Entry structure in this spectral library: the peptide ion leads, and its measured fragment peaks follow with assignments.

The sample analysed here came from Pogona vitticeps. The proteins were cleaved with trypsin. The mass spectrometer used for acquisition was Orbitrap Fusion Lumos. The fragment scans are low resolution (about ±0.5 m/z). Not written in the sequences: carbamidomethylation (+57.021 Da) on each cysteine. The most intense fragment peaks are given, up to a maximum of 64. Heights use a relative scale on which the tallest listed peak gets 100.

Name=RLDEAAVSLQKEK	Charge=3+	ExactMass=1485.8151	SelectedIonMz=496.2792
Ion m/z   height    assignment
=============================
656.44    100       b6
732.47    79        y6
585.40    47        b5
514.38    25        b4
755.45    21        b7
831.53    21        y7
645.46    18        y5
367.02    17        y6++
490.68    16        p-H2O+++
532.43    15        y4
416.58    13        y7++
842.46    11        b8
628.43    11        y5-NH3
643.66    10
404.40    8         y3
824.46    8         b8-H2O
600.42    7
902.58    7         y8
727.44    6
671.62    6
385.35    6         b3
679.73    6
714.47    5         y6-H2O
413.07    5
429.59    5
515.43    5
329.33    5
323.57    5
1083.59   5         b10
438.59    4
670.82    4
293.41    4
258.18    4
240.26    4
557.42    4         a5
422.42    4
451.69    4
955.54    4
386.36    3
584.20    3
697.42    3
328.72    3         b6++
606.68    3
469.32    3
173.25    3
661.65    3
568.35    3         b5-NH3
421.70    3
276.28    3         y2
478.47    3
457.44    3
685.40    3
638.47    3
488.05    3
680.56    3
665.61    3
775.41    3
814.45    3
257.38    3
201.22    2
407.73    2
586.43    2         b5 iso1
623.57    2
552.15    2
Assignment confidence: high, 99%

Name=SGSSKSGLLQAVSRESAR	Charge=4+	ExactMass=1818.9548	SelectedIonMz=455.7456
Ion m/z   height    assignment
=============================
502.48    100       y9++
687.57    77        y13++
438.32    76        y8++
559.42    45
493.69    38
704.39    36        b8
439.01    35
403.02    30        y7++
578.65    29
643.99    27        y12++
558.78    26        y10++ or b12++
501.60    25
572.63    22
566.45    20
329.38    16
427.25    16
353.32    15
450.54    14
678.55    14
541.30    14
447.41    14        b5
568.63    13
615.48    13        y11++
487.74    13
411.36    13
591.32    13        b7
437.20    13
560.14    12
484.94    11
530.44    11
817.48    11        b9
742.50    10
553.60    10
524.30    10
386.37    10
410.32    10
171.16    9
563.45    9
175.18    9         y1
417.39    9
446.31    8
338.81    8
443.34    8
547.15    8
751.64    8         y14++
532.40    8
543.45    8
495.58    8
423.30    8
635.29    8
600.25    8         y5-H2O
428.33    8
341.25    8
676.41    8         a8
511.47    8
515.41    8
538.69    7
555.21    7
356.22    7
409.08    7         b9++
477.17    7
596.36    7
549.51    7
520.38    7
Assignment confidence: high, 99%

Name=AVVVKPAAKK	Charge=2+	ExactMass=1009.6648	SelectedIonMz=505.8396
Ion m/z   height    assignment
=============================
420.93    100       y8++
840.59    87        y8
741.50    80        y7
472.70    67
514.40    66        y5
642.51    59        y6
651.98    57
587.63    48
496.53    48        p-H2O++
270.13    43        b3
171.09    40        b2
419.00    39
470.41    37        y9++
864.61    28        b9
500.59    26
417.10    26
579.08    26
700.97    25
368.27    23
456.96    23
401.03    22
497.43    22
301.08    21
488.10    21
694.47    20
627.89    20
588.47    18
595.27    17
448.87    15
299.09    15
635.43    14
434.61    14
283.06    13
369.26    13        b4
462.28    13
483.35    13
493.86    12
736.45    11        b8
440.37    11
429.47    11
569.57    11
371.22    11
346.95    11
460.11    10
281.11    10
499.48    10
453.19    10
479.21    10
442.26    10
416.09    10
405.29    10
426.34    10
455.42    10
228.22    10
361.04    9
489.24    9
225.19    9
448.20    9
882.58    9
702.84    9
618.88    9
637.43    8
475.58    8
566.39    8
Assignment confidence: high, 99%